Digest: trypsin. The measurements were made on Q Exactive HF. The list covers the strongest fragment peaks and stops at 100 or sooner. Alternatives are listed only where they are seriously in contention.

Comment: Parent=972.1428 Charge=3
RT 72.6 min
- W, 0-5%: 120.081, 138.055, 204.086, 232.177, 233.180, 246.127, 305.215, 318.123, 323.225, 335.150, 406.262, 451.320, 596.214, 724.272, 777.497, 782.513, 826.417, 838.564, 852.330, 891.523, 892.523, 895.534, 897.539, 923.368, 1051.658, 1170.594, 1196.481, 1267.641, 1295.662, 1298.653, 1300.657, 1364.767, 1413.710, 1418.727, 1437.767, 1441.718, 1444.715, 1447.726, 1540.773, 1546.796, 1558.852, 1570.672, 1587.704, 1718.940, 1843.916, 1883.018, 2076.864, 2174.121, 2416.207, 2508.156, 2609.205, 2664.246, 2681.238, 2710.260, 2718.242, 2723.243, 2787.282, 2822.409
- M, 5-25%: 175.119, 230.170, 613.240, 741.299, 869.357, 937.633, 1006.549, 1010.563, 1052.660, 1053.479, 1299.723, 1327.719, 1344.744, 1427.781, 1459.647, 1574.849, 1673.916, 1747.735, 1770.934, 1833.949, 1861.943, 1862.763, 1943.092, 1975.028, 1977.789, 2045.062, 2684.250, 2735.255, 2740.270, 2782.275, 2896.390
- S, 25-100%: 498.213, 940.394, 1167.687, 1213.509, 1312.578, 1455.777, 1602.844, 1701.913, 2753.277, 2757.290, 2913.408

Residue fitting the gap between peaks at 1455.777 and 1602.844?
Peak-to-peak difference 147.067; matches phenylalanine (F), residue mass 147.068.

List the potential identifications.
(tmtpro)-TK(tmtpro)VDDC(cam)QFVC(cam)IAQQDYC(cam)R
How sure: 99%
Other contenders: none in contention

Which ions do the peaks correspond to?
175.119: y1
335.150: y2
498.213: y3
613.240: y4
741.299: y5
869.357: y6
940.394: y7
1053.479: y8
1213.509: y9
1312.578: y10
1459.647: y11
1587.704: y12
1747.735: y13
1862.763: y14
1977.789: y15
2076.864: y16
406.262: b1
838.564: b2
937.633: b3
1052.660: b4
1167.687: b5
1327.719: b6
1455.777: b7
1602.844: b8
1701.913: b9
1861.943: b10
1975.028: b11
2174.121: b13
318.123: y2-NH3
596.214: y4-NH3
724.272: y5-NH3
852.330: y6-NH3
923.368: y7-NH3
1196.481: y9-NH3
1570.672: y12-NH3
1437.767: b7-H2O
1299.723: a6
1427.781: a7
1574.849: a8
1673.916: a9
1833.949: a10
120.081: immonium F
305.215: tag ion

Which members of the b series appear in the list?
b1, b2, b3, b4, b5, b6, b7, b8, b9, b10, b11 and b13.